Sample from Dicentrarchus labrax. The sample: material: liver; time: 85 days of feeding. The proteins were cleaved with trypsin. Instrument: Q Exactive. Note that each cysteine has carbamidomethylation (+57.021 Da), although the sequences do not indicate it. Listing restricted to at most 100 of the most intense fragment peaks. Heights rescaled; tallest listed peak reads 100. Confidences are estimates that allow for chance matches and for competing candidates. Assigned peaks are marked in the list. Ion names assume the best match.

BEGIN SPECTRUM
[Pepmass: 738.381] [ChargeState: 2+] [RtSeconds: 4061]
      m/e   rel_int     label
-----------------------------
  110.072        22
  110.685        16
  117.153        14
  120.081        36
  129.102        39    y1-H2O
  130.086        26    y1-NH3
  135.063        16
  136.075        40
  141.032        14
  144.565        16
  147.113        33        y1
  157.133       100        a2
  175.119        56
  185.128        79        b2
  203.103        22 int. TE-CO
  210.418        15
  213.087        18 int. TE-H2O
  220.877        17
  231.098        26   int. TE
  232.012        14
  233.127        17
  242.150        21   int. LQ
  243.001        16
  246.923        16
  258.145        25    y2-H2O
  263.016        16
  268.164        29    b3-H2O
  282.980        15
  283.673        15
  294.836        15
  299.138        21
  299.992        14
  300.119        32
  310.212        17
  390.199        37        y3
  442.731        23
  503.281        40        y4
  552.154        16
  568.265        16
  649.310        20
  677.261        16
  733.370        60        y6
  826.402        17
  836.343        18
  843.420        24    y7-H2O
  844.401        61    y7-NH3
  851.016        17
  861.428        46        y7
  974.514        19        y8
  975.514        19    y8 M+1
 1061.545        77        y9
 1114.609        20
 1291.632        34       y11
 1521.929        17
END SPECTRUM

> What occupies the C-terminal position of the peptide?
K, that is, lysine.

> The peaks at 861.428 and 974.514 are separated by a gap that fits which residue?
The gap is 113.086, which matches leucine or isoleucine (L/I), residue mass 113.084.

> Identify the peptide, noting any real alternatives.
* ALTESLQTELNEK | 0.99

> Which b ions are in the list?
b2.

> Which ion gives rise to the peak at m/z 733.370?
m/z 733.370 is due to y6, that is, the last 6 residues (TELNEK), charge 1+.

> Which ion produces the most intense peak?
The ion a2 accounts for m/z 157.133: the first 2 residues (AL), charge 1+, minus CO.

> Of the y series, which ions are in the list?
y1, y3, y4, y6, y7, y8, y9 and y11.